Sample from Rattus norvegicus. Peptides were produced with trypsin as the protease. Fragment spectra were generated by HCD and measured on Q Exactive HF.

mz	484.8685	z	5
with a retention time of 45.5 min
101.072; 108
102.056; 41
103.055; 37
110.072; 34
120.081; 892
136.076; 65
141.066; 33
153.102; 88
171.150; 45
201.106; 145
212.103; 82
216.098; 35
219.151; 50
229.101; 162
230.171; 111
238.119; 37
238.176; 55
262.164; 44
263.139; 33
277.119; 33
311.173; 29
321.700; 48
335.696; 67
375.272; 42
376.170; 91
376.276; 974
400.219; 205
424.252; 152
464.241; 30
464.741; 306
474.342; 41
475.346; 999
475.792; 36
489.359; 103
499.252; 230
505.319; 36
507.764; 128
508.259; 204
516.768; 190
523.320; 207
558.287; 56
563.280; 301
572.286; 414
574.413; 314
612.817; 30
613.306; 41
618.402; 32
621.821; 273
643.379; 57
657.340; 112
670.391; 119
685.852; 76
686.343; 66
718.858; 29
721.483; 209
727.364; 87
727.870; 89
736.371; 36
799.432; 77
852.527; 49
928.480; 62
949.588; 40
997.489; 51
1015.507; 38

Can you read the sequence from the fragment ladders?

The neutral mass calculated from the precursor m/z 484.8685 and charge 5+ is 2419.306 Da.

The y ladder begins at 19.018 (water plus a proton) and is read from the C-terminus:
y1 376.276: +357.258 = K(+229.16)
y2 475.346: +99.070 = V
y3 574.413: +99.067 = V
y4 721.483: +147.070 = F
y5 852.527: +131.044 = M
y6 949.588: +97.061 = P
MH+ minus the last y ion: 1470.73 = a stretch of undetermined residues

Beginning at a proton (1.007), read the b ions from the N-terminus:
b2 424.252: +423.245 = perhaps G + H, after taking off the terminal +229.16 (order unknown)
b3 523.320: +99.068 = V
b4 670.391: +147.071 = F
b5 799.432: +129.041 = E
b6 928.480: +129.048 = E
b7 1015.507: +87.027 = S

Joining the ladders at b 1015.507 and y 949.588: 456.23 = a stretch of undetermined residues

The steps fix [423.245 Da]VFEES[456.23 Da]PMFVVK[TMT6plex], where a mass stands for residues that they leave open.

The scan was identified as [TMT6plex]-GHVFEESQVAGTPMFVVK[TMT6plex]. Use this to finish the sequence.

The gap of 423.245 is [TMT6plex]-GH, calculated 423.243.
The gap of 456.23 is QVAGT, calculated 456.233.
The peptide's calculated mass is 2419.298 Da.

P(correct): 0.99
Peak identities:
376.276,y1
475.346,y2
238.176,y2^2
574.413,y3
721.483,y4
852.527,y5
949.588,y6
424.252,b2
523.320,b3
262.164,b3^2
670.391,b4
335.696,b4^2
799.432,b5
400.219,b5^2
928.480,b6
464.741,b6^2
1015.507,b7
508.259,b7^2
572.286,b8^2
621.821,b9^2
657.340,b10^2
685.852,b11^2
736.371,b12^2
997.489,b7-H2O
499.252,b7-H2O^2
563.280,b8-H2O^2
612.817,b9-H2O^2
613.306,b9-NH3^2
727.364,b12-H2O^2
727.870,b12-NH3^2
201.106,int PM-CO
216.098,int SQ
229.101,int PM
277.119,int FE
376.170,int PMF
101.072,immonium Q
102.056,immonium E
110.072,immonium H
120.081,immonium F
230.171,tag ion